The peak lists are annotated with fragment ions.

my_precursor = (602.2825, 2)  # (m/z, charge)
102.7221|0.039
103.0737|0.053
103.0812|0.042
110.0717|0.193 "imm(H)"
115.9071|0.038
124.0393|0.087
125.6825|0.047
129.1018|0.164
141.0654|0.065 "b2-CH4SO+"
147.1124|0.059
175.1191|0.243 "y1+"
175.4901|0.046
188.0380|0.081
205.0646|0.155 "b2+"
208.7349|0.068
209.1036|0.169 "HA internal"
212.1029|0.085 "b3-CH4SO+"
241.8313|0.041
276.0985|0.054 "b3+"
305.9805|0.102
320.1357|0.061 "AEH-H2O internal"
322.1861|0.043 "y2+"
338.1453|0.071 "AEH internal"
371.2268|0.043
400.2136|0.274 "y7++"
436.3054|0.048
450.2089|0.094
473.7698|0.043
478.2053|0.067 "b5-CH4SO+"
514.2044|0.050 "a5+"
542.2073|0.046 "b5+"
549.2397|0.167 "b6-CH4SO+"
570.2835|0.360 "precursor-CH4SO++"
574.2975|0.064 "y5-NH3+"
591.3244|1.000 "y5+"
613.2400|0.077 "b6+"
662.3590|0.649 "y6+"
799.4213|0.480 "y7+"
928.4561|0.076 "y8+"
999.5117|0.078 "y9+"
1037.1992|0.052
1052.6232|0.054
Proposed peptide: GM[+15.9949]AEHAPATFR, firm
Modified residues: oxidation on M2 | Matched intensity: 79% | Cleavages seen: 7 of 10 | Precursor neutral mass: 1202.550 Da

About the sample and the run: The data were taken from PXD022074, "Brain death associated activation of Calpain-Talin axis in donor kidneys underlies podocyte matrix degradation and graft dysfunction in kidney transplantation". The sample was prepared from Homo sapiens. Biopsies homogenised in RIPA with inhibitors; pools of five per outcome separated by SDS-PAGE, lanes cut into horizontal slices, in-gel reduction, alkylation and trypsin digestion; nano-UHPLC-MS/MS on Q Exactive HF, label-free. Protease for the digest: trypsin. MS/MS acquired on Q Exactive HF.